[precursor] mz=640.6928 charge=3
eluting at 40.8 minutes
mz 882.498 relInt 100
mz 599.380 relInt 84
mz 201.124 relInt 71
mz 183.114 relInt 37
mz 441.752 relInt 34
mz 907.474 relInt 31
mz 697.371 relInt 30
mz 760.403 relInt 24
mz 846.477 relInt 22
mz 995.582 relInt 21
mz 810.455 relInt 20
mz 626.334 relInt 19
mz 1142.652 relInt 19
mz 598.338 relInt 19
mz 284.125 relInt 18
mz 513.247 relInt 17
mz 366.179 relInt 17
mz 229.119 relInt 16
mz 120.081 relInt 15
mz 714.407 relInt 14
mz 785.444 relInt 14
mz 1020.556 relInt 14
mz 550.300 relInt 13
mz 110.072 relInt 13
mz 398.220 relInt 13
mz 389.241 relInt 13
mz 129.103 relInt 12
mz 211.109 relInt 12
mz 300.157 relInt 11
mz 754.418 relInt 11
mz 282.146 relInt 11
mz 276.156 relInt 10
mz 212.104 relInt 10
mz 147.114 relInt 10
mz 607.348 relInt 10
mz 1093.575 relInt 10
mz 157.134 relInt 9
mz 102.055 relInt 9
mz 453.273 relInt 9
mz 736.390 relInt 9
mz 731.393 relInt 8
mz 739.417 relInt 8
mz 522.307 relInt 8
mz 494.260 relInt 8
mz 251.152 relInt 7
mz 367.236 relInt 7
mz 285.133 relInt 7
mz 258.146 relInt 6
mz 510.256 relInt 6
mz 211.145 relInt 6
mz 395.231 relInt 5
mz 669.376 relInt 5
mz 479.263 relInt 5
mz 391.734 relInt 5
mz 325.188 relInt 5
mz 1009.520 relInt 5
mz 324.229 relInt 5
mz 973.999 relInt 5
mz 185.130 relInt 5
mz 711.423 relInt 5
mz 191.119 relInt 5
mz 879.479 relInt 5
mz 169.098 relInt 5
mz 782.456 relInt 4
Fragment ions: 147.114 y1 +K | 276.156 y2 +E | 389.241 y3 +L | 599.380 y5 +PL | 714.407 y6 +D | 785.444 y7 +A | 882.498 y8 +P | 441.752 y8^2+ | 995.582 y9 +I | 1142.652 y10 +F | 754.418 y13^2+ +DLH | 846.477 y15^2+ +AL | 229.119 b2 +EV | 300.157 b3 +A | 129.103 y1-18 | 258.146 y2-18 | 211.109 b2-18 | 282.146 b3-18 | 395.231 b4-18 | 510.256 b5-18 | 760.403 b7-18 | 907.474 b8-18 | 1020.556 b9-18 | 102.055 a1 | 201.124 a2 | 157.134 int(AL-28) | 169.098 int(PA) | 185.130 int(AL) | 211.145 int(IP) | 251.152 int(LH) | 284.125 int(PAD) | 324.229 int(PLL) | 366.179 int(DLH) | 398.220 int(LHF) | 453.273 int(PLLE) | 479.263 int(LDLH) | 494.260 int(PADPL) | 513.247 int(DLHF) | 607.348 int(PADPLL) | 110.072 imm H | 120.081 imm F
Proposed sequence: EVALDLHFIPADPLLEK (confidence 0.99)
Elemental formula: C90H142N20O26 | Precursor mass error: +8.4 ppm | Intensity explained: 75% | Bonds covered: 12 of 16 | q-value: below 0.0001 | Taxon: Methanococcus maripaludis | Measured neutral mass: 1919.057 Da | Order not shown by the fragments: E1-V2, D5-H7, P13-L14

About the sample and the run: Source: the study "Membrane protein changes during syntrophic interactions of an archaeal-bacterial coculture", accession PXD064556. Species listed for the study: Nitratidesulfovibrio vulgaris str. Hildenborough and Methanococcus maripaludis S2. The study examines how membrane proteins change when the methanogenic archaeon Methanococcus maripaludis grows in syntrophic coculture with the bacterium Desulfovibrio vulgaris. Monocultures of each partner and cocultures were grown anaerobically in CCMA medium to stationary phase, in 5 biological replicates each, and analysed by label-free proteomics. Sample details: material: whole cells; medium: CCMA medium, anaerobic, 37 °C; time: stationary phase. Digestion protease: trypsin. Spectra from Orbitrap Exploris 480, fragmentation method HCD.